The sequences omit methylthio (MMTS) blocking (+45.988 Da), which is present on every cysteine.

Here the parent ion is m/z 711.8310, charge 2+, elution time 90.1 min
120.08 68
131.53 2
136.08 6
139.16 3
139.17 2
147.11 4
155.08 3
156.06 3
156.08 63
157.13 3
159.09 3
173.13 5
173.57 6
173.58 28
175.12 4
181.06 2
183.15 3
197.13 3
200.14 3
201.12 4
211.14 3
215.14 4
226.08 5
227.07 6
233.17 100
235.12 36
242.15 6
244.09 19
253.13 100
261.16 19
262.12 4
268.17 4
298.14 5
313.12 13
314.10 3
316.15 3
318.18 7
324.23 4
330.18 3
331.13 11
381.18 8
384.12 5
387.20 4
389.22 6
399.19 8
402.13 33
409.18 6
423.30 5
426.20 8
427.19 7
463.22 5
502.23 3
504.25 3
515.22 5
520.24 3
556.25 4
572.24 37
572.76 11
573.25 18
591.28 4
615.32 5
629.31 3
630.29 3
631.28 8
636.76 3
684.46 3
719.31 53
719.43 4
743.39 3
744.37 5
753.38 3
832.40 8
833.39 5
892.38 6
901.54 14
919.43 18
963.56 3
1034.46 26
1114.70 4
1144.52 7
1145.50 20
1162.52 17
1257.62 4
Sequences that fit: {"FIQDSIFGLCPH": 0.99}
PTMs: only the fixed ones
Chemical formula: C65H95N15O17S2
Calculated monoisotopic mass: 1421.6472 Da
Precursor mass error: +0.2 ppm
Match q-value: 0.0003
Measured neutral mass: 1421.647 Da
Cleavage: one end was not made by the enzyme
Labelled peaks:
imm F: 120.08
y1+: 156.08
internal SI-CO: 173.13
internal SI: 201.12
a2+: 233.17
y2-H2O+: 235.12
internal IQ: 242.15
internal QD: 244.09
y2+: 253.13
b2+: 261.16
internal DSI-H2O: 298.14
internal QDS-H2O: 313.12
internal DSI: 316.15
internal IFG: 318.18
internal QDS: 331.13
y3-H2O+: 384.12
b3+: 389.22
y3+: 402.13
internal DSIF: 463.22
b4+: 504.25
y4+: 515.22
y5+: 572.24
y10-H2O++: 572.76
y10-NH3++: 573.25
b5+: 591.28
y6+: 719.31
y7+: 832.40
y8+: 919.43
y9+: 1034.46
y10-H2O+: 1144.52
y10-NH3+: 1145.50
y10+: 1162.52

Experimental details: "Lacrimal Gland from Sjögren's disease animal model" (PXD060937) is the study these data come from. Organism of origin: Mus musculus. Digested with trypsin. Instrument: Orbitrap Fusion ETD (fragmentation by HCD).